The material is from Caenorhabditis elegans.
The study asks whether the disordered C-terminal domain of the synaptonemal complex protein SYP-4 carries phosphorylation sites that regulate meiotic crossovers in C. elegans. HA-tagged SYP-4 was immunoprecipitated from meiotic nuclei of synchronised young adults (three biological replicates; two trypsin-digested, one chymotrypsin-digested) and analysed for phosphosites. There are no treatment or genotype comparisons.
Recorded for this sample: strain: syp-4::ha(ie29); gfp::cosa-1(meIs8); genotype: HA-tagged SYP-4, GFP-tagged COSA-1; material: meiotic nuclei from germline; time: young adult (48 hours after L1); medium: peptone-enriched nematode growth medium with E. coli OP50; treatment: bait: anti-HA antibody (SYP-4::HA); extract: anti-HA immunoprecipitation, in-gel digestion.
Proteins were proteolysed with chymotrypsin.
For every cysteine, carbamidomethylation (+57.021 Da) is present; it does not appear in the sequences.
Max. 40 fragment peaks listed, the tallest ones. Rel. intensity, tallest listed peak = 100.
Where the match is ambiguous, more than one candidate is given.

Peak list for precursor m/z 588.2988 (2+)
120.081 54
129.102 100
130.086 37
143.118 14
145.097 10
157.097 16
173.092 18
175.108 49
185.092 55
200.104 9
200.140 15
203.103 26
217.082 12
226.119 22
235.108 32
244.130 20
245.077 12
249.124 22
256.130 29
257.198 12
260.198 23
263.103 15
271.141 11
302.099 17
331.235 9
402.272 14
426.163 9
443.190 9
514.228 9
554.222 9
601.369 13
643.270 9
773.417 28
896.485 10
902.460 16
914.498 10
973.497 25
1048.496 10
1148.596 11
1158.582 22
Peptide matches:
#1 TTAEGDAQAAKL 0.99
Modified residues: none; Calculated mass: 1174.5830 Da; Error: +0.1 ppm; Protein match: Mitochondrial prohibitin complex protein 1 (phb-1, Q9BKU4); Location: 215-226; Protein's organism: Caenorhabditis elegans; Measured neutral mass: 1174.583 Da; Residues whose order the peaks leave open: G5-D6, A7-Q8, K11-L12
Ions assigned: 185.092 is b2-H2O, 175.108 is a2, 256.130 is b3-H2O, 773.417 is y8, 203.103 is b2, 973.497 is y10, 260.198 is y2, 302.099 is int EGD, 902.460 is y9, 402.272 is y4, 601.369 is y6, 271.141 is int AQA, 331.235 is y3